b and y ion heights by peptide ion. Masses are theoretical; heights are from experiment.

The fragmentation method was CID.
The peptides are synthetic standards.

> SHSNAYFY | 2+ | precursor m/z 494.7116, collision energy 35
182.081 ... 42 (y1)
312.130 ... 1 (b3)
329.150 ... 40 (y2)
404.175 ... 19 (b7^2)
660.274 ... 43 (b6)
807.342 ... 100 (b7)

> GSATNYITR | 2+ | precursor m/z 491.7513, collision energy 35
145.061 ... 3 (b2)
175.119 ... 17 (y1)
216.098 ... 7 (b3)
276.167 ... 83 (y2)
317.146 ... 28 (b4)
333.682 ... 2 (y5^2)
384.206 ... 10 (y6^2)
389.251 ... 91 (y3)
419.725 ... 100 (y7^2)
431.188 ... 17 (b5)
463.241 ... 7 (y8^2)
552.314 ... 74 (y4)
594.252 ... 20 (b6)
666.357 ... 89 (y5)
707.336 ... 25 (b7)
767.405 ... 80 (y6)
808.384 ... 14 (b8)
838.442 ... 29 (y7)

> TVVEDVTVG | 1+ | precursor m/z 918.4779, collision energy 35
544.261 ... 11 (b5)
643.330 ... 29 (b6)
718.362 ... 3 (y7)
744.377 ... 37 (b7)
843.446 ... 100 (b8)

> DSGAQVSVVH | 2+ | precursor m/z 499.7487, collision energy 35
156.077 ... 10 (y1)
203.066 ... 11 (b2)
255.145 ... 9 (y2)
260.088 ... 14 (b3)
331.125 ... 47 (b4)
334.690 ... 6 (y6^2)
354.214 ... 33 (y3)
370.208 ... 3 (y7^2)
398.719 ... 18 (y8^2)
441.246 ... 100 (y4)
442.235 ... 34 (y9^2)
459.183 ... 33 (b5)
540.314 ... 90 (y5)
558.252 ... 49 (b6)
645.284 ... 19 (b7)
668.373 ... 69 (y6)
739.410 ... 11 (y7)
744.352 ... 4 (b8)
796.431 ... 32 (y8)
843.421 ... 8 (b9)

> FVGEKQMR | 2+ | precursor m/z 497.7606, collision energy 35
175.119 ... 4 (y1)
247.144 ... 13 (b2)
281.660 ... 3 (y4^2)
304.166 ... 4 (b3)
306.159 ... 5 (y2)
374.692 ... 64 (y6^2)
410.705 ... 2 (b7^2)
424.226 ... 31 (y7^2)
433.208 ... 9 (b4)
434.218 ... 14 (y3)
561.303 ... 1 (b5)
562.313 ... 22 (y4)
689.362 ... 3 (b6)
691.356 ... 6 (y5)
748.377 ... 100 (y6)
820.402 ... 5 (b7)
847.445 ... 11 (y7)

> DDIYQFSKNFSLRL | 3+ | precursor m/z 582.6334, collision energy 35
201.147 ... 1 (y3^2)
231.061 ... 8 (b2)
244.663 ... 1 (y4^2)
288.203 ... 4 (y2)
344.145 ... 20 (b3)
375.219 ... 2 (y6^2)
401.287 ... 26 (y3)
439.266 ... 5 (y7^2)
482.782 ... 9 (y8^2)
488.319 ... 74 (y4)
499.235 ... 8 (b8^2)
507.209 ... 10 (b4)
556.256 ... 24 (b9^2)
620.346 ... 23 (y10^2)
629.791 ... 22 (b10^2)
635.388 ... 21 (y5)
673.307 ... 15 (b11^2)
701.878 ... 100 (y11^2)
729.849 ... 2 (b12^2)
749.430 ... 38 (y6)
758.420 ... 57 (y12^2)
782.336 ... 6 (b6)
807.899 ... 22 (b13^2)
815.933 ... 2 (y13^2)
869.368 ... 6 (b7)
997.463 ... 4 (b8)
1111.626 ... 8 (y9)

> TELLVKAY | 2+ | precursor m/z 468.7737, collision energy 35
182.081 ... 11 (y1)
231.098 ... 59 (b2)
253.118 ... 15 (y2)
344.182 ... 27 (b3)
353.729 ... 4 (y6^2)
378.237 ... 2 (b7^2)
381.213 ... 17 (y3)
457.266 ... 17 (b4)
480.282 ... 35 (y4)
556.334 ... 19 (b5)
593.366 ... 37 (y5)
684.429 ... 10 (b6)
706.450 ... 100 (y6)
755.466 ... 18 (b7)

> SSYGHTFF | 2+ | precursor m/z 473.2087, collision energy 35
166.086 ... 51 (y1)
175.071 ... 26 (b2)
313.155 ... 8 (y2)
338.135 ... 3 (b3)
386.177 ... 67 (y6^2)
390.669 ... 9 (b7^2)
395.156 ... 2 (b4)
414.202 ... 4 (y3)
429.693 ... 12 (y7^2)
532.215 ... 8 (b5)
551.261 ... 4 (y4)
608.283 ... 37 (y5)
633.263 ... 8 (b6)
771.346 ... 99 (y6)
780.331 ... 100 (b7)
858.378 ... 4 (y7)